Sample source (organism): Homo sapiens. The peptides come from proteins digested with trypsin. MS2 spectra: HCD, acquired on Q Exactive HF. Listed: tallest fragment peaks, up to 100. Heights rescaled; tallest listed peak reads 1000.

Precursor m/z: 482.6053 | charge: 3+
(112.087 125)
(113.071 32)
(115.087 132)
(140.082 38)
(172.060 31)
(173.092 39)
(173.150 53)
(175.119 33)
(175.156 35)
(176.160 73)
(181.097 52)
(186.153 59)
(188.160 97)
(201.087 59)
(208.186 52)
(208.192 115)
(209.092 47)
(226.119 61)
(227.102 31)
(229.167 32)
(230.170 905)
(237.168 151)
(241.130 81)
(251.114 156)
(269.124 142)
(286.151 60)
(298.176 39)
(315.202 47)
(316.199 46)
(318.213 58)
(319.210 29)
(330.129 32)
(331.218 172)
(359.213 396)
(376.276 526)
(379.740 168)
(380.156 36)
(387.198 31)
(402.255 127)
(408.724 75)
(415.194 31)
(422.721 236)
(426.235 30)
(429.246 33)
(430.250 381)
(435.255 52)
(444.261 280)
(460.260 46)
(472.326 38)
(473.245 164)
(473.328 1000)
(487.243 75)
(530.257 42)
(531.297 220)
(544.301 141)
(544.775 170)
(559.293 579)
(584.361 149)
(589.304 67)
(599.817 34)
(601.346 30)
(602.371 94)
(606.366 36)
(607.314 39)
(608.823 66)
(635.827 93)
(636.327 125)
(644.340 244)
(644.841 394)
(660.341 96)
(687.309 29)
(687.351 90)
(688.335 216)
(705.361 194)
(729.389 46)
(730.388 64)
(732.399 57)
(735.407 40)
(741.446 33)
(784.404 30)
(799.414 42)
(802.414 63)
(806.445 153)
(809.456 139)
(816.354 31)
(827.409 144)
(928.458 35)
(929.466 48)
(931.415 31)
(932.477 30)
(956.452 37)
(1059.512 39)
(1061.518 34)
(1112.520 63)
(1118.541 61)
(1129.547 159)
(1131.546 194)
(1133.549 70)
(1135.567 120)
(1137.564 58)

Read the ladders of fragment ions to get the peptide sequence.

The precursor at m/z 482.6053, charge 3+, has a neutral mass of 1444.794 Da.

With water plus a proton (19.018) as the starting point, the y ladder from the C-terminus reads:
y1 376.276: +357.258 = K(+229.16)
y2 473.328: +97.052 = P
y3 602.371: +129.043 = E
Remaining mass between the last y ion and MH+: 843.43 = an unresolved gap

b series, N-terminal end first, starting from the mass of a proton (1.007):
b1 359.213: +358.206 = E with the terminal +229.16
b2 430.250: +71.037 = A
b3 559.293: +129.043 = E
b4 688.335: +129.042 = E

Across the two ladders, b 688.335 to the complement of y 602.371: 156.10 = R

[TMT6plex]-EAEEREPK[TMT6plex], calculated mass 1444.793 Da, is the peptide that was matched.

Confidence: very strong, 99%
Peak identities: [(376.276, "y1"), (473.328, "y2"), (237.168, "y2^2"), (602.371, "y3"), (379.740, "y4^2"), (444.261, "y5^2"), (544.301, "y7^2"), (359.213, "b1"), (430.250, "b2"), (559.293, "b3"), (688.335, "b4"), (422.721, "b5^2"), (487.243, "b6^2"), (584.361, "y3-H2O"), (741.446, "y4-NH3"), (435.255, "y5-H2O^2"), (827.409, "b5-NH3"), (956.452, "b6-NH3"), (331.218, "a1"), (402.255, "a2"), (531.297, "a3"), (660.341, "a4"), (173.092, "int(AE-CO)"), (201.087, "int(AE)"), (209.092, "int(EP-H2O)"), (227.102, "int(EP)"), (286.151, "int(ER)"), (330.129, "int(AEE)"), (415.194, "int(EER)"), (112.087, "imm(R-NH3)"), (230.170, "tag ion")]